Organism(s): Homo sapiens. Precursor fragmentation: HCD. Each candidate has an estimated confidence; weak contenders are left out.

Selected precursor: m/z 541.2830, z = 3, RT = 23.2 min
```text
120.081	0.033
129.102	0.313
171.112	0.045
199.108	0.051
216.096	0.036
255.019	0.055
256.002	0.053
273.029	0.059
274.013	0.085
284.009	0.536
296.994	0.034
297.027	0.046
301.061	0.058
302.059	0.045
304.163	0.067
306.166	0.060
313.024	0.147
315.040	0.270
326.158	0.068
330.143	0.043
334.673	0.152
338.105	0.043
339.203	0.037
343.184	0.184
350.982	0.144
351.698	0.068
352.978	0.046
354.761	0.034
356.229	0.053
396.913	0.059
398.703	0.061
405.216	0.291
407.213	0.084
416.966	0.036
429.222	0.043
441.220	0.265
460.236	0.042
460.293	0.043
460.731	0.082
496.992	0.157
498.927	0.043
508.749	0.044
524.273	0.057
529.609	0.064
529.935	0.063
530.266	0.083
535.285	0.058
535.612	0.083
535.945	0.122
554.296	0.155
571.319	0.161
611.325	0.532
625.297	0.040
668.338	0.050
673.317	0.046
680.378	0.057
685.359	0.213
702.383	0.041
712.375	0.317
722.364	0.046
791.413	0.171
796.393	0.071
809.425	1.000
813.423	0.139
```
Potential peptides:
#1 KINSQNQPTGIHRE (0.99)
Explained intensity: 58%
Bonds covered: 8 of 13
Organism: Homo sapiens
Precursor neutral mass: 1620.827 Da
What each peak is: {"y2": 304.163, "y3": 441.220, "y5": 611.325, "y5++": 306.166, "y6": 712.375, "y7": 809.425, "y7++": 405.216, "b3": 356.229, "b5": 571.319, "b6": 685.359, "b6++": 343.184, "b7": 813.423, "b7++": 407.213, "y7-H2O": 791.413, "y8-H2O++": 460.236, "y8-NH3++": 460.731, "y11-NH3++": 625.297, "b3-NH3": 339.203, "b6-NH3": 668.338, "b6-NH3++": 334.673, "b7-NH3": 796.393, "b7-NH3++": 398.703, "precursor-H2O+++": 535.285, "precursor-NH3+++": 535.612, "int GI": 171.112, "int PT": 199.108, "int SQ": 216.096, "precursor-NH3+++ isotope": 535.945}